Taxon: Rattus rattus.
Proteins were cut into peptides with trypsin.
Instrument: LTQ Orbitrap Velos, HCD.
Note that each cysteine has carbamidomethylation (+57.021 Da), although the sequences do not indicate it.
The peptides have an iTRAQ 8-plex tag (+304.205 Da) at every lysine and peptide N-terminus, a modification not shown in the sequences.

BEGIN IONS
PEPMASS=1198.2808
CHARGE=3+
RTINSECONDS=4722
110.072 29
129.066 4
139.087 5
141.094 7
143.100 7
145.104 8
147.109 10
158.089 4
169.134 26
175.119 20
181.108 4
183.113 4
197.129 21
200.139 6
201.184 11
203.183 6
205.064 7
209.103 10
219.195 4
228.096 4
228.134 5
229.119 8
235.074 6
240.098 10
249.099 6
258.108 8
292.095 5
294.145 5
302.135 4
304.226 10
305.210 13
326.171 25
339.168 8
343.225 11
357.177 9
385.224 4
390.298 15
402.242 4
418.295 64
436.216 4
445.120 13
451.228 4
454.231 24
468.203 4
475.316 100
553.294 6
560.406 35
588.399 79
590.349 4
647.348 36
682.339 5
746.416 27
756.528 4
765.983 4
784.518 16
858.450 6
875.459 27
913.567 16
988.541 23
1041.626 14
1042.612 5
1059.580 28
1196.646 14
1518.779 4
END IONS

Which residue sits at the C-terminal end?
The residue is arginine (R).

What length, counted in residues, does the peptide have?
It contains 30 residues.

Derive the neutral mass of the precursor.
3591.821 Da, calculated as (m/z − 1.00728) × 3.

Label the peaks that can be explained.
175.119 = y1 +R | 402.242 = y3 +NI | 647.348 = y6 +GST | 746.416 = y7 +V | 875.459 = y8 +E | 988.541 = y9 +I | 1059.580 = y10 +A | 1196.646 = y11 +H | 418.295 = b1 +L | 475.316 = b2 +G | 588.399 = b3 +L | 784.518 = b5 +PV | 913.567 = b6 +E | 1041.626 = b7 +Q | 158.089 = y1-NH3 | 385.224 = y3-NH3 | 390.298 = a1 | 560.406 = a3 | 756.528 = a5 | 169.134 = PV-CO internal | 181.108 = HA-CO internal | 197.129 = PV internal | 200.139 = QV-CO internal | 205.064 = M[Oxidation]G internal | 209.103 = HA internal | 228.134 = QV internal | 229.119 = VE internal | 235.074 = SM[Oxidation] internal | 240.098 = EQ-H2O internal | 258.108 = EQ internal | 292.095 = SM[Oxidation]G internal | 302.135 = SVD internal | 326.171 = PVE internal | 339.168 = VEQ-H2O internal | 357.177 = VEQ internal | 451.228 = HAIE internal | 454.231 = PVEQ internal | 553.294 = PVEQV internal | 682.339 = PVEQVE internal | 110.072 = imm(H) | 305.210 = tag ion | 1042.612 = b7 isotope

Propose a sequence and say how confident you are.
LGLPVEQVELSM[Oxidation]GM[Oxidation]SVDFQHAIEVGSTNIR (0.99)

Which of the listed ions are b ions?
b1, b2, b3, b5, b6 and b7.